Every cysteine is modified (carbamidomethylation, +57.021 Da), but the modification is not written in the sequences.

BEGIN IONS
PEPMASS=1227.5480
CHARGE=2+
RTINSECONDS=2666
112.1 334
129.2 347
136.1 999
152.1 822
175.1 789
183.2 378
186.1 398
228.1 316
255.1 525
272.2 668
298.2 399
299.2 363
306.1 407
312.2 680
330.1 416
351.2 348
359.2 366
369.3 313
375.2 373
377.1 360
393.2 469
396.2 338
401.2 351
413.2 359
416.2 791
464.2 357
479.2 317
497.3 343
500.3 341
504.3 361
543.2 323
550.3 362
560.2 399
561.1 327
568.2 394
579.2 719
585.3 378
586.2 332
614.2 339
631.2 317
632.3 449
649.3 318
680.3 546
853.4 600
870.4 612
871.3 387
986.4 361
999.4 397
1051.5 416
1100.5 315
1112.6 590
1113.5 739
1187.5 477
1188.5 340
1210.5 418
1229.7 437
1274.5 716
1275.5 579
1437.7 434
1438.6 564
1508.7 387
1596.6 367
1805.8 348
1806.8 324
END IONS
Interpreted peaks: y1 175.1, y2 272.2, y3 359.2, y4 416.2, y5 579.2, y6 680.3, y7 870.4, y8 999.4, y9 1100.5, y10 1187.5, y11 1274.5, y12 1437.7, y13 1508.7, y16 1805.8, b2 186.1, b4 330.1, b7 649.3, b3-H2O 255.1, b4-H2O 312.2, b5-H2O 413.2, b6-H2O 560.2, b7-H2O 631.2, b7-NH3 632.3, Y immonium 136.1, y7 iso1 871.3, y10 iso1 1188.5, y11 iso1 1275.5, y16 iso1 1806.8
Best match: NASGTM(+15.99)APLSAYSSTEW(+3.99)TYGSPR (0.90)
Molecular formula: C104H156N28O39S
Calculated mass: 2453.0805 Da
Explained intensity: 49%
Bonds covered: 16 of 22
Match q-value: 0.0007
Source protein: Multidrug resistance protein MdtF (mdtF, Q8X3J5)
Organism: Escherichia coli
Measured neutral mass: 2453.081 Da

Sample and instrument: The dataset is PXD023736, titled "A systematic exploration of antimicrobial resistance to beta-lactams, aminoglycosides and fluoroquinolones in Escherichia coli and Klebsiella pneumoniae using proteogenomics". This one is from Escherichia coli. Clinical Escherichia coli and Klebsiella pneumoniae isolates were profiled by whole genome sequencing, broth microdilution susceptibility testing and shotgun proteomics to see which antimicrobial resistance proteins can be detected by LC-MS/MS and explain resistance to beta-lactams, aminoglycosides and fluoroquinolones. Protein abundances, including porins, were compared between resistant and susceptible isolates. Experimental condition: material: cell pellet; medium: Mueller-Hinton II broth; time: overnight culture. Proteins were cut into peptides with trypsin. Fragment spectra were generated by HCD and measured on Orbitrap Fusion Lumos. Fragment masses are of low resolution, good to about 0.5 m/z.